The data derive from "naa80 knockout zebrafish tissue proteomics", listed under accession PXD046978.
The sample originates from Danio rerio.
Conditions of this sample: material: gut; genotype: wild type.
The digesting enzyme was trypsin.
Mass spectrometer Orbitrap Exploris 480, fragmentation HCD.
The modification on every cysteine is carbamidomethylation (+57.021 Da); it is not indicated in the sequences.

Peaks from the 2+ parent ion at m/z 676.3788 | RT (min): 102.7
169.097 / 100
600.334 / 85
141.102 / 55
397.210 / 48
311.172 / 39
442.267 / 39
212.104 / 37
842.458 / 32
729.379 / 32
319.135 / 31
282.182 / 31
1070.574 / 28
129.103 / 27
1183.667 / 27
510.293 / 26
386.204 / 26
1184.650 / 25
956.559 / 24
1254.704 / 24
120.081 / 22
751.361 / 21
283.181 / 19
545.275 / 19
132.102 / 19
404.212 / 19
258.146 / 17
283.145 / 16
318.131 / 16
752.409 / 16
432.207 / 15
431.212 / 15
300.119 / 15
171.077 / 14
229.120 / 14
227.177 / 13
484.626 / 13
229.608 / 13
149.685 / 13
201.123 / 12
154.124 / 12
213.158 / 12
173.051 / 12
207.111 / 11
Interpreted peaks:
- 129.103: y1-H2O
- 141.102: a2
- 169.097: b2
- 201.123: LD-CO internal
- 227.177: LL internal
- 229.120: LD internal
- 258.146: y2-NH3
- 282.182: b3
- 386.204: y3-H2O
- 397.210: b4
- 404.212: y3
- 510.293: b5
- 600.334: y5
- 729.379: y6
- 752.409: b7
- 842.458: y7
- 1070.574: y9
- 1183.667: y10
- 1254.704: y11
Assignment: PALDLLEPVEQK
Estimated probability: 99%
Close rivals: none
Modifications: none | Formula: C61H102N14O20 | Monoisotopic mass: 1350.7395 Da | Precursor error: +2.6 ppm | Matched intensity: 57% | Bonds covered: 8 of 11 | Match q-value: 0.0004 | Source protein: Rab GDP dissociation inhibitor (gdi2, Q7ZVL9) | Residues: 368-379 | Species: Danio rerio